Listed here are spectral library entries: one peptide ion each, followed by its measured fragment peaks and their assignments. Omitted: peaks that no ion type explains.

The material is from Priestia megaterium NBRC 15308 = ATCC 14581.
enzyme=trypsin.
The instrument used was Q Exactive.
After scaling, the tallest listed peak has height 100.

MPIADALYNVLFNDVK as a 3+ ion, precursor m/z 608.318
129.102	18	y1-H2O
130.086	7	y1-NH3
136.076	100	immonium Y
147.113	14	y1
183.149	13	int PI-CO
187.108	12	int DV-CO
211.144	11	int PI
215.102	5	int DV
230.078	10	int ND
233.165	8	int LF-CO
246.181	38	y2
261.159	8	int LF
262.119	12	int FN
278.114	18	int YN
282.181	11	int PIA
300.156	4	int IAD
329.146	13	int NDV
342.186	13	b3
371.193	6	int IADA
377.145	42	int FND
397.208	33	int PIAD
458.225	6	y4-NH3
468.246	8	int PIADA
475.253	15	y4
490.227	10	int LFND
528.250	6	b5
581.328	11	int PIADAL
599.287	13	b6
622.319	45	y5
684.374	6	a7
712.369	17	b7
735.404	40	y6
Reliability: 0.99